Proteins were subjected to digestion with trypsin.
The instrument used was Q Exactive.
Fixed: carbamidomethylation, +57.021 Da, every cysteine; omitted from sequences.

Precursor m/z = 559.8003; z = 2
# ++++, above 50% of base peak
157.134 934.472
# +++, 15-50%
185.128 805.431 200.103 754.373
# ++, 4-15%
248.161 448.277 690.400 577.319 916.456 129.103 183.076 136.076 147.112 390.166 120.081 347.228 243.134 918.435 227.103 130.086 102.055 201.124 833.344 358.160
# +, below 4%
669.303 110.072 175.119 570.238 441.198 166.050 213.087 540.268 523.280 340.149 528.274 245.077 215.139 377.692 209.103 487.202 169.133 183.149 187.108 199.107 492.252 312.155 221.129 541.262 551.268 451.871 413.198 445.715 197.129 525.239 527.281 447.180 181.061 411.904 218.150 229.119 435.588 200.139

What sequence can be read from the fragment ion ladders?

The precursor ion (m/z 559.8003, charge 2+) has a neutral mass of 1117.586 Da.

Here is the y series, read from the C-terminus and starting from water plus a proton (19.018):
y1 147.112: +128.094 = K
y2 248.161: +101.049 = T
y3 347.228: +99.067 = V
y4 448.277: +101.049 = T
y5 577.319: +129.042 = E
y6 690.400: +113.081 = L/I
y7 805.431: +115.031 = D
y8 934.472: +129.041 = E
Spacing between the final y ion and MH+: 184.12 = perhaps A + L/I (order unknown)

These singly charged ions give only part of the sequence: <184.12>EDLETVTK. L stands for leucine or isoleucine, which have the same mass.

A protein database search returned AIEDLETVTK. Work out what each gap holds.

184.12 = AI (calculated 184.121)
Total: 1117.587 Da calculated, 1117.586 Da from the precursor.

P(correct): 99%
Peak labels: 102.06 -> E immonium, 129.10 -> y1-H2O, 130.09 -> y1-NH3, 147.11 -> y1, 157.13 -> a2, 185.13 -> b2, 201.12 -> TV internal, 215.14 -> IE-CO internal, 229.12 -> DL internal, 243.13 -> IE internal, 245.08 -> ED internal, 248.16 -> y2, 340.15 -> IED-H2O internal, 347.23 -> y3, 358.16 -> IED internal, 448.28 -> y4, 487.20 -> EDLE internal, 577.32 -> y5, 690.40 -> y6, 805.43 -> y7, 916.46 -> y8-H2O, 934.47 -> y8